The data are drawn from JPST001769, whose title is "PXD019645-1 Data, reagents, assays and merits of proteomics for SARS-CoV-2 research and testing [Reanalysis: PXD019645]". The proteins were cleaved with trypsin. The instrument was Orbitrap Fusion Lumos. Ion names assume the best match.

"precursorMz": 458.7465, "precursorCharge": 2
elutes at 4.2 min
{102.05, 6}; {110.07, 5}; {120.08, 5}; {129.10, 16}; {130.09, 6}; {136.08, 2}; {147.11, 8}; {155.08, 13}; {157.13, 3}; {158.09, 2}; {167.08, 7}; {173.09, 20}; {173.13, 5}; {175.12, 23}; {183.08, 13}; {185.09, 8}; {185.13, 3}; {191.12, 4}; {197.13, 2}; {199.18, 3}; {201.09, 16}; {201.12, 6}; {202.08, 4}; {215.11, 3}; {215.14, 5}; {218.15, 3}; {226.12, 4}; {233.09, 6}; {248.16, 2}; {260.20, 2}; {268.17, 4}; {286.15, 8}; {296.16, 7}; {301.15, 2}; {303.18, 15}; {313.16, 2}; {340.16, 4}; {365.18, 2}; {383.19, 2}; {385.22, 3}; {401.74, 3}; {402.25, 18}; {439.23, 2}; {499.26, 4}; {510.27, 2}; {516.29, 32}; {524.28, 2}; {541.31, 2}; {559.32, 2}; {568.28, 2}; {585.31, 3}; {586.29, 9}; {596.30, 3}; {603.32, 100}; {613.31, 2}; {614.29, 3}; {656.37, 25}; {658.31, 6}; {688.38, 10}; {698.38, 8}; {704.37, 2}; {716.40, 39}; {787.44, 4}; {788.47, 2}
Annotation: 175.12 -> y1+ +R, 303.18 -> y2+ +Q, 402.25 -> y3+ +V, 516.29 -> y4+ +N, 603.32 -> y5+ +S, 716.40 -> y6+ +L, 787.44 -> y7+ +A, 201.09 -> b2+ +EA, 158.09 -> y1-NH3+, 286.15 -> y2-NH3+, 385.22 -> y3-NH3+, 499.26 -> y4-NH3+, 585.31 -> y5-H2O+, 586.29 -> y5-NH3+, 183.08 -> b2-H2O+, 296.16 -> b3-H2O+, 383.19 -> b4-H2O+, 596.30 -> b6-H2O+, 102.05 -> a1+, 173.09 -> a2+, 157.13 -> internal AL-CO, 173.13 -> internal LS-CO, 185.13 -> internal AL, 201.12 -> internal LS, 202.08 -> internal SN, 301.15 -> internal SNV
Peptide: EALSNVQR (very strong)
Chemical formula: C37H65N13O14
Theoretical neutral mass: 915.4774 Da
Share of listed intensity explained: 65%
Bonds covered: 7 of 7
Observed mass: 915.478 Da
Residues whose order the peaks leave open: none